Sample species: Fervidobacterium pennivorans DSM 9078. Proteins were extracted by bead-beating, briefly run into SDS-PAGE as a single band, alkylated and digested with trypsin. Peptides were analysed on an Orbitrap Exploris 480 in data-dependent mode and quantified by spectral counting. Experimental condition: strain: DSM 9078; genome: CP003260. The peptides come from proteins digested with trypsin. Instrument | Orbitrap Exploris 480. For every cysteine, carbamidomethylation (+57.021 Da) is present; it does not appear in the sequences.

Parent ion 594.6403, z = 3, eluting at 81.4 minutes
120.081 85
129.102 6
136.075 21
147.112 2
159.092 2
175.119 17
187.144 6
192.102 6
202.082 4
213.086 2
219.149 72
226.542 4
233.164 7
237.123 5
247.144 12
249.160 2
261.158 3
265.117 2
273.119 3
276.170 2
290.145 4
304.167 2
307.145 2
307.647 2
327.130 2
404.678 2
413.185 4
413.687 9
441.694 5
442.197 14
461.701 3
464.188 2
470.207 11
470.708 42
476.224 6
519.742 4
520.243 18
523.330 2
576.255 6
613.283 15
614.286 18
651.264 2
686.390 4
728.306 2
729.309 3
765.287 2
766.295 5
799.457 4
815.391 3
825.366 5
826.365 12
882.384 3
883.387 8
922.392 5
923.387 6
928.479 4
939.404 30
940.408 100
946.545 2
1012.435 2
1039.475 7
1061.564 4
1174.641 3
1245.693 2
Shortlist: {"YTSNAALDFIYTFKK": 0.99}
Monoisotopic mass: 1780.9036 Da
Precursor mass error: -2.5 ppm
Bonds covered: 9 of 14
From protein: PDZ domain-containing protein (Ferpe_1159, H9UCL5)
Protein positions: 369-383
Residues whose order the peaks leave open: Y1-T2, S3-A5, T12-K14
Peak labels:
120.081 Imm-F
136.075 Imm-Y
129.102 y1-H2O+
237.123 a2+
1061.564 y8+
799.457 y6+
686.390 y5+
273.119 int SNA
1174.641 y9+
265.117 b2+
523.330 y4+
946.545 y7+
1245.693 y10+
147.112 y1+